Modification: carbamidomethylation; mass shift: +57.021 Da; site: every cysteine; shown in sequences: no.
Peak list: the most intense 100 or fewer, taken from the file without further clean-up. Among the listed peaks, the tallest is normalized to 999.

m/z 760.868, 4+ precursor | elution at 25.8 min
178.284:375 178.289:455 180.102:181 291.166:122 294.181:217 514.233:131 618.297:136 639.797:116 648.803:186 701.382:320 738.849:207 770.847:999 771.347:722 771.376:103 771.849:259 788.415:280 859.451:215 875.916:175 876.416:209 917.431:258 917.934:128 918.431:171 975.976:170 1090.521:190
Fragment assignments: 291.17 (y3), 514.23 (b12(3+)), 639.80 (b10-H2O(2+)), 648.80 (b10(2+)), 701.38 (y7), 770.85 (b12(2+)), 771.35 (b12(2+) iso1), 771.85 (b12(2+) iso2), 788.42 (y8), 859.45 (y9), 875.92 (b14(2+)), 876.42 (b14(2+) iso1), 917.43 (b24(3+)), 975.98 (b16(2+)), 1090.52 (y11)
Proposed sequence: YRDERYPTQSPM(ox)PLTVACASPELASGK (prob. 90%)
Chemical formula: C130H206N36O44S2 | Calculated monoisotopic mass: 3039.4430 Da | Backbone bonds with an ion: 8 of 26 | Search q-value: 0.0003 | Organism: Escherichia coli | Measured neutral mass: 3039.443 Da | Residues whose order the peaks leave open: Y1-S10, P11-M12, P13-L14, T15-V16, A17-C18, P21-A24, S25-K27

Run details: Biological source: Escherichia coli. The study develops and validates false-discovery-rate estimation for protein-protein interactions identified by crosslinking mass spectrometry in E. coli. In this dataset, complexes affinity-purified from E. coli K12 strains with endogenously SPA-tagged RpoB, NusG or YacL were crosslinked with the photoactivatable crosslinker sulfo-SDA. Crosslinked peptides were separated by size exclusion and acquired per fraction in duplicate injections to map the binding site of YacL on RNA polymerase. Experimental condition: run type: fraction series; strain: K12; material: affinity pull-down eluate from cell lysate; genotype: SPA-tagged yacL; treatment: anti-FLAG pull-down, bait YacL; extract: sulfo-SDA crosslinked tryptic peptides, peptide size exclusion fraction; fraction: SEC fraction 07. Peptides were produced with trypsin as the protease. Spectra from Orbitrap Fusion Lumos.